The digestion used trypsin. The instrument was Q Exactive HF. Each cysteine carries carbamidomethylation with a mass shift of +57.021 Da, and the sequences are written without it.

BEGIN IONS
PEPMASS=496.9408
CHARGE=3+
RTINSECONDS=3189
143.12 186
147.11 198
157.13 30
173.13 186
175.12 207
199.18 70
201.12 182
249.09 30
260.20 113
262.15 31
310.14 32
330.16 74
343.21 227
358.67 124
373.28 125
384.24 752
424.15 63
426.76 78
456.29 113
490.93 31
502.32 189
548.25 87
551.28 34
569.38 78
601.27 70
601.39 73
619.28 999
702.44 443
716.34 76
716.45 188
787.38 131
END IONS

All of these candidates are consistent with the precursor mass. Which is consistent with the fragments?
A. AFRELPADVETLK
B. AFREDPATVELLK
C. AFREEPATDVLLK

B

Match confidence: 99%
Fragment matches: y1 at 147.11, internal-TV-CO at 173.13, internal-TV at 201.12, y2 at 260.20, b5++ at 310.14, internal-TVE at 330.16, y6-NH3++ at 343.21, b6++ at 358.67, y3 at 373.28, y8-H2O++ at 426.76, precursor-H2O+++ at 490.93, y4 at 502.32, internal-FRED at 548.25, b5-H2O at 601.27, y5 at 601.39, b5 at 619.28, y6 at 702.44, b6 at 716.34, b7 at 787.38